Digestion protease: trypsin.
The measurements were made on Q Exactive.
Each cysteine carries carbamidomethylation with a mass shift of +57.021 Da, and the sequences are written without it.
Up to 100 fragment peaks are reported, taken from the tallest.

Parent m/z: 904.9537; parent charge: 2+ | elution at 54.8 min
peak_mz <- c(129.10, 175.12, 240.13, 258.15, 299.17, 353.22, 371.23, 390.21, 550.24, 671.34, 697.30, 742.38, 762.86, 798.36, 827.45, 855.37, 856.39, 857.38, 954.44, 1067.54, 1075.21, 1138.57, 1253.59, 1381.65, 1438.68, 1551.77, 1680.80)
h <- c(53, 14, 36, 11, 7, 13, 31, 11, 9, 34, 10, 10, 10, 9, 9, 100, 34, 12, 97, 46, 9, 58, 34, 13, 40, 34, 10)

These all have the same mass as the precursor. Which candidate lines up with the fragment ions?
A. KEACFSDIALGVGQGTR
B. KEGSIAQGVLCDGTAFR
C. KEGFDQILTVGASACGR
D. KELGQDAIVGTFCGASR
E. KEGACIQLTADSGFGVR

It is D, KELGQDAIVGTFCGASR. The b and y ion matches total 4 for A, 4 for B, 5 for C, 18 for D and 4 for E.

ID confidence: confident, 99%
What each peak is:
  855.37 y8
  954.44 y9
  1138.57 y11
  1067.54 y10
  1438.68 y14
  240.13 b2-H2O
  1551.77 y15
  1253.59 y12
  671.34 b6
  371.23 b3
  175.12 y1
  353.22 b3-H2O
  1381.65 y13
  390.21 y4
  258.15 b2
  1680.80 y16
  742.38 b7
  697.30 y6
  798.36 y7
  550.24 y5
  299.17 internal-LGQ